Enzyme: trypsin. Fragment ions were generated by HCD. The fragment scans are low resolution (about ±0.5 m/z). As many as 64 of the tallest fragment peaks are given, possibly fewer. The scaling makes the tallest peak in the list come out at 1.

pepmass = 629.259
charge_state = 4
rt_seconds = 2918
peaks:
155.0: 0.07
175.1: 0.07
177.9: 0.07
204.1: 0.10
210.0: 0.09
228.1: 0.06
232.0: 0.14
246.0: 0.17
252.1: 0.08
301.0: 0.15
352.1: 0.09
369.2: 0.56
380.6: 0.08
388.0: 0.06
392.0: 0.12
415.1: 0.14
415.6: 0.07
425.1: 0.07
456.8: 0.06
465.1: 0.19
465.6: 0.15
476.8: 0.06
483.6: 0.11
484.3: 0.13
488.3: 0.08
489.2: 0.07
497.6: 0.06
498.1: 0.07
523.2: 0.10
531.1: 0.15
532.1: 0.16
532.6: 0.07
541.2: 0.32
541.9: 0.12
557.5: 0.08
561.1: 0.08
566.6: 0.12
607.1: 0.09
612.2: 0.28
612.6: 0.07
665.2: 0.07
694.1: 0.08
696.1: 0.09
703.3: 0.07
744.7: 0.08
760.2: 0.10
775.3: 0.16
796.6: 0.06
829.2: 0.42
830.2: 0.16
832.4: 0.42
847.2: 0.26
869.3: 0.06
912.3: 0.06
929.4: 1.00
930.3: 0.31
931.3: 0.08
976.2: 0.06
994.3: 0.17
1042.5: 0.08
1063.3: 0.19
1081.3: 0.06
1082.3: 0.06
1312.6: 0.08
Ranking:
1. C[Pyro-carbamidomethyl]IHHGDGSFSC[Carbamidomethyl]AC[Carbamidomethyl]LPGYAGDGHR (prob. 0.70)
Peak assignments: y1 (175.1), y3 (369.2), y4 (484.3), y5 (541.2), y6 (612.2), y7 (775.3), y7^2+ (388.0), y8 (832.4), y9 (929.4), y9^2+ (465.1), y10 (1042.5), b4 (531.1), b6 (703.3), b7 (760.2), b7^2+ (380.6), b8 (847.2), b9 (994.3), b9^2+ (497.6), b10 (1081.3), b12 (1312.6), y5-18 (523.2), y9-17 (912.3), b8-18 (829.2), b9-18 (976.2), b10-18 (1063.3), y3-17 or b6^2+ (352.1), b8-18 isotope (830.2), y9 isotope (930.3)